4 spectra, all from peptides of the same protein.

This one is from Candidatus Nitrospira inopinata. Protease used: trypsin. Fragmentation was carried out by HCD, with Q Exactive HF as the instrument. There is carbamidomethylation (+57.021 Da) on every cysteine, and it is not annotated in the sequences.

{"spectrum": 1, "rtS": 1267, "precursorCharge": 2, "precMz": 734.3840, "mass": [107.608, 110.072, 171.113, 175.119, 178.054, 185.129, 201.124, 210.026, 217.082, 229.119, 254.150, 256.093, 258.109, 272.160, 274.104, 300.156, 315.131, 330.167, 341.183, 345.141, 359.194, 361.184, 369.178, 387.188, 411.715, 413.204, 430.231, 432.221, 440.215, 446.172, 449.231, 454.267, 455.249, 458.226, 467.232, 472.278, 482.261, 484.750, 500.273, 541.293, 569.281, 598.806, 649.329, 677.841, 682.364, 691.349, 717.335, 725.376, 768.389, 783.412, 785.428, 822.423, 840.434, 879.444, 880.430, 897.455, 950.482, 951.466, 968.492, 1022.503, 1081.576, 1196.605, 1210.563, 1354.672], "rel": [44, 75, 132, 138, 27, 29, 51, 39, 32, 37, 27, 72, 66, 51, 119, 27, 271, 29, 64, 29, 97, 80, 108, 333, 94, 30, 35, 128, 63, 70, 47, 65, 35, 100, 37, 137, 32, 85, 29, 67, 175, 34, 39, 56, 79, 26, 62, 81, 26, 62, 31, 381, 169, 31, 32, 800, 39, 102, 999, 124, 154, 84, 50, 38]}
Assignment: IGTDIAGGTIHAGER
Posterior probability: 99%
Fragment ions: 968.492 is y10; 897.455 is y9; 822.423 is y8-H2O; 387.188 is b4; 569.281 is y5; 840.434 is y8; 1081.576 is y11; 175.119 is y1; 472.278 is a5; 171.113 is b2; 432.221 is y4; 274.104 is internal GTD; 369.178 is b4-H2O; 951.466 is y10-NH3; 359.194 is a4; 411.715 is y8-H2O++; 484.750 is y10++; 1196.605 is y12; 725.376 is p-H2O++; 361.184 is y3; 682.364 is y6; 110.072 is Imm-H; 256.093 is internal GTD-H2O; 541.293 is y11++; 258.109 is internal AGE; 783.412 is y7; 677.841 is y14++; 201.124 is internal DI-CO; 272.160 is b3; 449.231 is y9++; 649.329 is y13++; 950.482 is y10-H2O; 1354.672 is y14; 229.119 is internal DI; 598.806 is y12++; 217.082 is internal TD; 880.430 is y9-NH3; 482.261 is b5-H2O; 879.444 is y9-H2O; 185.129 is internal IA; 330.167 is internal TDI; 500.273 is b5; 254.150 is b3-H2O; 300.156 is internal DIA; 768.389 is b9-H2O

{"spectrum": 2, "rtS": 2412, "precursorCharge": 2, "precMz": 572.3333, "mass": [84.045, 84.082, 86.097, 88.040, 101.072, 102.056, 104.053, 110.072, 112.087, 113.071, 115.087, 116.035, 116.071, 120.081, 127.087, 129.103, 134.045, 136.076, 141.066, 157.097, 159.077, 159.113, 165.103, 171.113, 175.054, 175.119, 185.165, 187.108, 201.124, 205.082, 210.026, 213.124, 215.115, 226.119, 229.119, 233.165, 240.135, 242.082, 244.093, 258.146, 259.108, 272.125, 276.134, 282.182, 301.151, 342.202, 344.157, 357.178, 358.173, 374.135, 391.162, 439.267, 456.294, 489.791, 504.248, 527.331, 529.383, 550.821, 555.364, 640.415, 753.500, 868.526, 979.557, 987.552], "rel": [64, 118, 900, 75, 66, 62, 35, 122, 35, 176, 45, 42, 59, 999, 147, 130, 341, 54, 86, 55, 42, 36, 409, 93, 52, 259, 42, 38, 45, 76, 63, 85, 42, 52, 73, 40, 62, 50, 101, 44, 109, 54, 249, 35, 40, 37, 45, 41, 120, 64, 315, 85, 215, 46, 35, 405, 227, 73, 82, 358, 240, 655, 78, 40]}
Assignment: FQDLIAPIAR
Posterior probability: 99%
Fragment ions: 120.081 is Imm-F; 86.097 is Imm-L/I; 868.526 is y8; 527.331 is y5; 640.415 is y6; 391.162 is b3; 175.119 is y1; 276.134 is b2; 753.500 is y7; 456.294 is y4; 259.108 is b2-NH3; 244.093 is internal QD; 439.267 is y4-NH3; 979.557 is y9-NH3; 88.040 is Imm-D; 229.119 is internal DL; 101.072 is Imm-Q; 374.135 is b3-NH3; 84.045 is Imm-Q-NH3; 489.791 is y9-H2O++; 201.124 is internal DL-CO; 357.178 is internal QDL; 342.202 is internal DLI; 112.087 is Imm-R-NH3; 282.182 is internal IAP; 504.248 is b4

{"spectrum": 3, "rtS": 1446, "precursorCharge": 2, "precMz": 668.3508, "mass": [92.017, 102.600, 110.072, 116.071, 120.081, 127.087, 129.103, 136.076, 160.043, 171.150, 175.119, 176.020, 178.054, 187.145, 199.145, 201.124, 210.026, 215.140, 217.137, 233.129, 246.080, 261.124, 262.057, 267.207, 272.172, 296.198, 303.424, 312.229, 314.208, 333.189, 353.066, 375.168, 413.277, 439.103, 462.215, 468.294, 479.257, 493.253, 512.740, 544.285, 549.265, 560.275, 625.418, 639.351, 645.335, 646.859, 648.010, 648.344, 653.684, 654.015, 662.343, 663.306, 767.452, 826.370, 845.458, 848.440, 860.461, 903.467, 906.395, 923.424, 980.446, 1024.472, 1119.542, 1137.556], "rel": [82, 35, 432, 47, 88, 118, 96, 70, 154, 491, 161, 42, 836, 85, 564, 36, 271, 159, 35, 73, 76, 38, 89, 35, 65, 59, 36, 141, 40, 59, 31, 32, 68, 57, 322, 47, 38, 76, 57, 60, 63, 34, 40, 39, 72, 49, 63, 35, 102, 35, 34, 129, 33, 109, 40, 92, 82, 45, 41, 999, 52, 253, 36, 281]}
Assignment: VVLTPYNSETGR
Posterior probability: 99%
Fragment ions: 923.424 is y8; 199.145 is b2; 171.150 is a2; 462.215 is y8++; 1137.556 is y10; 1024.472 is y9; 175.119 is y1; 215.140 is internal LT; 312.229 is b3; 663.306 is y6; 826.370 is y7; 187.145 is internal LT-CO; 233.129 is internal PY-CO; 136.076 is Imm-Y; 413.277 is b4; 549.265 is y5; 296.198 is internal VLT-H2O; 333.189 is y3; 512.740 is y9++; 906.395 is y8-NH3; 314.208 is internal VLT; 261.124 is internal PY; 1119.542 is y10-H2O; 560.275 is y10-H2O++; 375.168 is internal PYN

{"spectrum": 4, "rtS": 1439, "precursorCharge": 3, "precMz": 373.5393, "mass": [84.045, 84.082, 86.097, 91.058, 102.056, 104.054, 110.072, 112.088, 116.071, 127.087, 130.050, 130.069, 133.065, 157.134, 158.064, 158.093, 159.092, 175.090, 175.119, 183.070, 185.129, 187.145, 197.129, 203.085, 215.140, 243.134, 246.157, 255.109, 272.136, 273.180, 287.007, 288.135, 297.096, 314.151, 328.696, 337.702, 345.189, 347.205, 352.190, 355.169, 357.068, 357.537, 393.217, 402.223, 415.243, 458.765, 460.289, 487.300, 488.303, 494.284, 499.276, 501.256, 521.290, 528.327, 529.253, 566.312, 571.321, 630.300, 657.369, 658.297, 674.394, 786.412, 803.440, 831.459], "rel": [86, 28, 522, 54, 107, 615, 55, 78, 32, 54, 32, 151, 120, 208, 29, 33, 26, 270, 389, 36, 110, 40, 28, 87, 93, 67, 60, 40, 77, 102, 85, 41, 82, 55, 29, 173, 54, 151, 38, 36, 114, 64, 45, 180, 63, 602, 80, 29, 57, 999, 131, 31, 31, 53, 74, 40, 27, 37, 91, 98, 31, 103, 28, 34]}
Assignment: MALEELTRR
Posterior probability: 99%
Fragment ions: 494.284 is y8++; 104.054 is Imm-M; 458.765 is y7++; 86.097 is Imm-L/I; 175.119 is y1; 175.090 is a2; 157.134 is internal AL-CO; 402.223 is y6++; 337.702 is y5++; 185.129 is internal AL; 102.056 is Imm-E; 786.412 is y6-NH3; 273.180 is y4++; 215.140 is internal LT; 657.369 is y5-NH3; 203.085 is b2; 84.045 is Imm-E-H2O; 112.088 is Imm-R-NH3; 243.134 is internal LE; 415.243 is y3-NH3; 528.327 is y4-NH3; 393.217 is y6-H2O++; 187.145 is internal LT-CO; 158.093 is y1-NH3; 674.394 is y5; 328.696 is y5-H2O++; 803.440 is y6; 197.129 is internal LT-H2O

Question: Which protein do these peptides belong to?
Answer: Putative Orotate phosphoribosyltransferase (Modular protein) (NITINOP_0950, A0A0S4KPK5).

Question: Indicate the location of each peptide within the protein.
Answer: MALEELTRR (8-16), FQDLIAPIAR (83-92), VVLTPYNSETGR (136-147), IGTDIAGGTIHAGER (148-162).

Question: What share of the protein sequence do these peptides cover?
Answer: 18% coverage, from 46 of 250 residues.